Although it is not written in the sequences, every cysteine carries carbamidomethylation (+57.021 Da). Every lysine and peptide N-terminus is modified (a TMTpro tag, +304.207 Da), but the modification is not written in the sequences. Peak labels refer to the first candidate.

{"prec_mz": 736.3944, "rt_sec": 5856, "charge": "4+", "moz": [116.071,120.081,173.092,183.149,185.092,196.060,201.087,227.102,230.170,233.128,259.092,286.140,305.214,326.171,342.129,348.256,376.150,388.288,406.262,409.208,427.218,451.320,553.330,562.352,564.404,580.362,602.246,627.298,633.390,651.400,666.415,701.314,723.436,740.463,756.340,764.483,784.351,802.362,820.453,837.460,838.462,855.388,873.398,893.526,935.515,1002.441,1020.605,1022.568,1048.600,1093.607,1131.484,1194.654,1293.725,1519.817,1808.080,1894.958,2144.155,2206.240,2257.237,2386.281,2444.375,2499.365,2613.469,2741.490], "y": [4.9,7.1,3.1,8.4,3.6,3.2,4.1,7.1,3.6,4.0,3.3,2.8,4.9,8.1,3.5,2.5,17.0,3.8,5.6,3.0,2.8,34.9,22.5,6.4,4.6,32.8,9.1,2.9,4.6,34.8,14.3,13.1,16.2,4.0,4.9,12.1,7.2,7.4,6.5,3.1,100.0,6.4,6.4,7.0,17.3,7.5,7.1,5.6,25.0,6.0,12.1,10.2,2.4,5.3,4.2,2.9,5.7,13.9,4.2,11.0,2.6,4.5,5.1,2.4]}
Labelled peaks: 451.32 [y1 +K], 580.36 [y2 +E], 651.40 [y3 +A], 764.48 [y4 +L], 893.53 [y5 +E], 1022.57 [y6 +E], 1093.61 [y7 +A], 1194.65 [y8 +T], 1293.73 [y9 +V], 1519.82 [y11 +PE], 1894.96 [y14 +PYD], 406.26 [b1 +T], 553.33 [b2 +F], 666.42 [b3 +L], 723.44 [b4 +G], 838.46 [b5 +D], 935.52 [b6 +P], 1048.60 [b7 +I], 562.35 [y2-H2O], 633.39 [y3-H2O], 820.45 [b5-H2O], 1020.61 [a7], 173.09 [int TA], 201.09 [int AE], 227.10 [int PE], 259.09 [int EE], 286.14 [int LGD], 326.17 [int DPI], 342.13 [int DPE], 376.15 [int PYD], 427.22 [int PEVT], 602.25 [int PYDPE], 627.30 [int PEVTAE], 701.31 [int PYDPEV], 120.08 [immonium F], 305.21 [cleaved tag]
Rank 1: TFLGDPIPYDPEVTAEELAEK (99%)
PTMs: only the fixed ones
Intensity explained: 75%
Taxon: Rattus norvegicus

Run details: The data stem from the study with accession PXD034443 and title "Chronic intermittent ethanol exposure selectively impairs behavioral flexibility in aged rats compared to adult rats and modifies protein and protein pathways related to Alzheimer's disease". The sample was prepared from Rattus norvegicus. The sample: material: hippocampus; time: aged (70 weeks old at start); tmt mix: ethanol gavage and water gavage rats; fraction: 19. Proteins were digested with trypsin. Measurements were performed with Q Exactive HF as the instrument.